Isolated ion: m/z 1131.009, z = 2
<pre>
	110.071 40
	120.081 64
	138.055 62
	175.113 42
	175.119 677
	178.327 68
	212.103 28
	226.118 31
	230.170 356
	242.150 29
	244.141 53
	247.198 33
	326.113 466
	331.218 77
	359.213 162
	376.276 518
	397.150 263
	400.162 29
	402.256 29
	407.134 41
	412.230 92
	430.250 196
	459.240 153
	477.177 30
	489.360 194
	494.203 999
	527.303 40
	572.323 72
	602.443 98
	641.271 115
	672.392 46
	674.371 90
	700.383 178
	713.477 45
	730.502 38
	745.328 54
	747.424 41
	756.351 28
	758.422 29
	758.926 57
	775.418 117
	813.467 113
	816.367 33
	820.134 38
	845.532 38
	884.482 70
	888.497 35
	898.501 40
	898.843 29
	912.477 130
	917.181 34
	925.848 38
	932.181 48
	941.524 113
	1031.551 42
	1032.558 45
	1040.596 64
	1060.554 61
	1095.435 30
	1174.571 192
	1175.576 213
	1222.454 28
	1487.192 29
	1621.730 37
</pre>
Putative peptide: (tmt)-EAPFTHFDPSC(mmts)LFPAC(triox)R
Match probability: 90%
Elemental formula: C97[13C]4H146N23[15N]O29S3
Explained intensity: 61%
Backbone bonds with an ion: 12 of 16
Protein: Carbonic anhydrase 3 (Ca3, P16015)
Protein positions: 172-188
Measured neutral mass: 2260.003 Da
Residues whose order the peaks leave open: F7-D8, P9-L12
Marked peaks: immonium H = 110.071, immonium F = 120.081, y1 = 175.119, intact tag = 230.170, y2 = 326.113, a1 = 331.218, b1 = 359.213, y3 = 397.150, int(HFD) = 400.162, a2 = 402.256, b2 = 430.250, y4-NH3 = 477.177, y4 = 494.203, b3 = 527.303, y5 = 641.271, b4 = 674.371, b11-H2O++ = 745.328, a5 = 747.424, b5 = 775.418, a6 = 884.482, b6 = 912.477, b8 = 1174.571, b8 isotope = 1175.576

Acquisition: Sample species: Mus musculus. Sample details: strain: C57BL/6J; material: quadriceps muscle; extract: TiO2 phosphopeptide enrichment (acetyl-lysine flow-through); sex: male; mixed groups: young, aged, aged + Corylin, pooled reference. Peptides were produced with trypsin as the protease. The peptides were measured on Orbitrap Fusion Lumos.